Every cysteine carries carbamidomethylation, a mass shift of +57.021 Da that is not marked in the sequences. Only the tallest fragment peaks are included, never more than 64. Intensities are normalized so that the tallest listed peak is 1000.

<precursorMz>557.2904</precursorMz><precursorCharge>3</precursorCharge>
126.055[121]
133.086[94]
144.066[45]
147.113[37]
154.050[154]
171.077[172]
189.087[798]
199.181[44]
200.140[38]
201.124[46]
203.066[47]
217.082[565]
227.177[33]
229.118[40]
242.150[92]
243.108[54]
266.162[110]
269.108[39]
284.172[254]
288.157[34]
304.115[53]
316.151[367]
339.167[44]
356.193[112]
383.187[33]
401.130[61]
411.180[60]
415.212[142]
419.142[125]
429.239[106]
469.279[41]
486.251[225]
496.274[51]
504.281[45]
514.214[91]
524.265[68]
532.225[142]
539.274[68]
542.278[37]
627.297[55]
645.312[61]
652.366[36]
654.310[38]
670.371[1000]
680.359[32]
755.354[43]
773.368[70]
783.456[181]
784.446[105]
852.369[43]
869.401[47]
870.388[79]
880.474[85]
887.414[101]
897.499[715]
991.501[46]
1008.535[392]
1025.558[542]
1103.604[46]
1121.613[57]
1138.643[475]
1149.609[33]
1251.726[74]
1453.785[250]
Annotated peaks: y1 (147.113), a2 (189.087), int. IL-CO (199.181), int. DI-CO (201.124), int. SD (203.066), b2 (217.082), int. IL (227.177), int. DI (229.118), int. LQ (242.150), int. QN (243.108), y2-H2O (266.162), int. MH (269.108), y2 (284.172), b3 (304.115), int. SDI (316.151), int. LQN (356.193), b4-H2O (401.130), int. AAMH (411.180), y3 (415.212), b4 (419.142), int. ILQN (469.279), y4 (486.251), b5-H2O (514.214), b5 (532.225), b6-H2O (627.297), b6 (645.312), y6 (670.371), b7-H2O (755.354), b7 (773.368), y7 (783.456), b8-H2O (869.401), b8-NH3 (870.388), y8-NH3 (880.474), b8 (887.414), y8 (897.499), y9-NH3 (1008.535), y9 (1025.558), y10-NH3 (1121.613), y10 (1138.643), y11 (1251.726), y13 (1453.785)
Likeliest peptide: SESDILQNILAAMHK (99%)
Monoisotopic mass: 1668.8505 Da
Bonds covered: 12 of 14
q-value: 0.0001
Source protein: Protein claret segregational-like (LOC113506225, A0A7E5WVL1)
Species: Trichoplusia ni
Measured neutral mass: 1668.849 Da
Residues the ladder does not order: S1-E2, L10-A11

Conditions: Species listed for the study: Spodoptera frugiperda and Trichoplusia ni. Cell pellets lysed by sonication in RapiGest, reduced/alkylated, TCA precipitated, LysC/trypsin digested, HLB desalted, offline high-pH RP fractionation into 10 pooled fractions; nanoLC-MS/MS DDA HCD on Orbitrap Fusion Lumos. The sample: strain: High Five; material: cells; extract: tryptic peptides, high pH reversed-phase prefractionated; method: MaxQuant Andromeda peak list, HCD FTMS. Protein cleavage by trypsin. Processing: isotope clusters collapsed and converted to charge 1; other peaks left as measured.